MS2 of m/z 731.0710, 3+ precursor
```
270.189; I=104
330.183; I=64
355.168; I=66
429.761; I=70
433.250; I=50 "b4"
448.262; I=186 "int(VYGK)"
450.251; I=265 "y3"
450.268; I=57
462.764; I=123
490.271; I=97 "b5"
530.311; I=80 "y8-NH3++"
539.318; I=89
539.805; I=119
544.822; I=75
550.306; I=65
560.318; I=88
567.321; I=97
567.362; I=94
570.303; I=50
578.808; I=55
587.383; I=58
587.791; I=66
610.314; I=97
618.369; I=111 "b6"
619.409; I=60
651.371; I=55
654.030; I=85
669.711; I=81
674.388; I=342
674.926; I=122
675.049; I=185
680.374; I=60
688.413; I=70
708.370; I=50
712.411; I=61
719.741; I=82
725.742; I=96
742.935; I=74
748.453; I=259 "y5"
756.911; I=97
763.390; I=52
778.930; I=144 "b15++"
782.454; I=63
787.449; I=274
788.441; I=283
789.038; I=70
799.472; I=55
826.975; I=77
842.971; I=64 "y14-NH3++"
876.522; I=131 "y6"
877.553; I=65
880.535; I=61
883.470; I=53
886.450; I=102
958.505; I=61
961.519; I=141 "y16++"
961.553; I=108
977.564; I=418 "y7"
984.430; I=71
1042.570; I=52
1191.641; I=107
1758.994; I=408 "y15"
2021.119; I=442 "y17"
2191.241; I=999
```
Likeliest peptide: GIVYGKPTNQGVTQLK[+57.0215]FQR, 90%
Modifications: carbamidomethylation on K16
Calculated mass: 2190.1909 Da
Precursor mass error: +0.1 ppm
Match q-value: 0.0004
Neutral mass: 2190.191 Da
Order not shown by the fragments: G1-I2, P7-V12, F17-R19

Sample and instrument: The material is from Arabidopsis thaliana. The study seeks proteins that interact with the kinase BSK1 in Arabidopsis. The sample: material: seedlings; time: 10 days; extract: anti-GFP immunoprecipitation. Digestion was done with trypsin. The mass spectrometer used was timsTOF Pro, with CID as the fragmentation method.